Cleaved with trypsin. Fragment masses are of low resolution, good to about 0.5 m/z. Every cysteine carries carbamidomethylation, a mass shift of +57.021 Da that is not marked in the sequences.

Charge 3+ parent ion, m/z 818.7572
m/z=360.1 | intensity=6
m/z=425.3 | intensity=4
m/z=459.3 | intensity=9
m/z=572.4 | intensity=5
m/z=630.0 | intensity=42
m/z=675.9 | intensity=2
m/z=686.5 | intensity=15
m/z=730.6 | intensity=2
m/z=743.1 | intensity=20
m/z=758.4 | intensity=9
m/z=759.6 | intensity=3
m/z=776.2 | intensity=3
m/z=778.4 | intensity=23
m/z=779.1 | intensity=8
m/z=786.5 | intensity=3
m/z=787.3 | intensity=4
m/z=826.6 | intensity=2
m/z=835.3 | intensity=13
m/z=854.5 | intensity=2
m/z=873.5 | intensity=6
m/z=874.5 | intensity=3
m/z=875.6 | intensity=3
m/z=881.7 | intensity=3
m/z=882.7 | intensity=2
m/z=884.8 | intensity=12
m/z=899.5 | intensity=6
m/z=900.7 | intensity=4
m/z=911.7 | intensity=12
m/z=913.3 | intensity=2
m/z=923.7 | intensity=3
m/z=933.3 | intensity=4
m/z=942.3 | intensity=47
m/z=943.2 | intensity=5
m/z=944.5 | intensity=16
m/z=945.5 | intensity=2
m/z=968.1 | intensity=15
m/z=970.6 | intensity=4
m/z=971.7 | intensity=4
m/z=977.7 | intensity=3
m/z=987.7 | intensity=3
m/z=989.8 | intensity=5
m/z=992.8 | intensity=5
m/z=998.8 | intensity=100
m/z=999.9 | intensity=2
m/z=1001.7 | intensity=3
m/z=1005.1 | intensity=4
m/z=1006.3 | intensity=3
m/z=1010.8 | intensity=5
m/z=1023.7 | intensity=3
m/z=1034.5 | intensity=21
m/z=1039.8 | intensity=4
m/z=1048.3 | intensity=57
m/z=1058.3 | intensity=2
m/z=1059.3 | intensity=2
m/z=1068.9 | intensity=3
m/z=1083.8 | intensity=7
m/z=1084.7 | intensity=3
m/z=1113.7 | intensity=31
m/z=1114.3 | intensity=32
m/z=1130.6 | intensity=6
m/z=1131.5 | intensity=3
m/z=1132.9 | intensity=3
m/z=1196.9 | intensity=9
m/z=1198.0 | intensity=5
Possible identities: {"DLMVLDVLALIKEQDEGFSYR": "99%"}
Mods: none
Precursor error: -0.6 ppm
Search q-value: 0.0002
Explained peaks: 360.1 (b3); 425.3 (y3); 459.3 (b4); 630.0 (y10^2); 686.5 (y11^2); 743.1 (y12^2 or y19^3); 758.4 (y6); 778.4 (y13^2); 786.5 (b7); 835.3 (y14^2); 873.5 (y7); 874.5 (y7+i); 884.8 (y15^2); 899.5 (b8); 900.7 (b8+i); 942.3 (y16^2 or b17^2); 970.6 (b9); 998.8 (y17^2); 1048.3 (y18^2); 1083.8 (b10); 1084.7 (b10+i); 1113.7 (y19^2); 1130.6 (y9); 1131.5 (y9+i); 1196.9 (b11); 1198.0 (b11+i)